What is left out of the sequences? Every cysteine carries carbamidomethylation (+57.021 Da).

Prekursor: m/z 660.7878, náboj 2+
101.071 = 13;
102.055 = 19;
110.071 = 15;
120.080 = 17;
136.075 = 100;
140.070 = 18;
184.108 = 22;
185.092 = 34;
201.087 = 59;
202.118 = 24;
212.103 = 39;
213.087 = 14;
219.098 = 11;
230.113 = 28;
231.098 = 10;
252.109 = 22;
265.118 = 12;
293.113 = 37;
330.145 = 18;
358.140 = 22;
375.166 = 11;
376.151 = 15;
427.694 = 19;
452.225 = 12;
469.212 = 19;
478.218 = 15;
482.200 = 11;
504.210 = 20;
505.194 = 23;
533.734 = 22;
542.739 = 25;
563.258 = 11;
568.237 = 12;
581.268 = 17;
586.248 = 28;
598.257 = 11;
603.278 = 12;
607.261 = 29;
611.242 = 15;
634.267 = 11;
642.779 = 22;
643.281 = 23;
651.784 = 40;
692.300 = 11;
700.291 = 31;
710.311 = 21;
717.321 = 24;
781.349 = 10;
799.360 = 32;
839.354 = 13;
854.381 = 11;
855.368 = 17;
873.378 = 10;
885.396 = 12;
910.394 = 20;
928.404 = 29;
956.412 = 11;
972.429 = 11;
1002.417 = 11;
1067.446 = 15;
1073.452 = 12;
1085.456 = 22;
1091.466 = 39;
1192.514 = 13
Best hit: QTYEVNHTEEA - 99%
Mods: none; Formula: C55H81N15O23; Explained intensity: 71%; Cleavages seen: 7 of 10; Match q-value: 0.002; Measured neutral mass: 1319.561 Da; Cleavage: one end was not made by the enzyme
Assigned peaks:
ion	m/z
a1+	101.071
immonium E	102.055
immonium H	110.071
immonium Y	136.075
y2-H2O+	201.087
a2+	202.118
b2-H2O+	212.103
b2-NH3+	213.087
y2+	219.098
b2+	230.113
internal TE	231.098
internal NH	252.109
internal TY	265.118
internal YE	293.113
b3-H2O+	375.166
b3-NH3+	376.151
b7-H2O++	427.694
internal VNHT	452.225
b8-H2O++	478.218
internal NHTE	482.200
b4-H2O+	504.210
b4-NH3+	505.194
b9-H2O++	542.739
y5-H2O+	568.237
y5+	586.248
b5-H2O+	603.278
b10-H2O++	607.261
precursor-H2O++	651.784
y6+	700.291
b6-H2O+	717.321
y7-H2O+	781.349
y7+	799.360
b7-H2O+	854.381
b7-NH3+	855.368
y8-H2O+	910.394
y8+	928.404
b8-NH3+	956.412
y9-H2O+	1073.452
b9-NH3+	1085.456
y9+	1091.466
y10+	1192.514

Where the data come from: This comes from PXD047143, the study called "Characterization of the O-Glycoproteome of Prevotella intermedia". Sample organism: Prevotella intermedia ATCC 25611 = DSM 20706. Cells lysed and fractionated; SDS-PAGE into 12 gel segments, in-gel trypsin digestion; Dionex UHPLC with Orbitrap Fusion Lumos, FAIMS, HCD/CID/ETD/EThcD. The sample: strain: ATCC 25611. The peptides result from digestion with trypsin. The spectra were recorded on Orbitrap Fusion Lumos.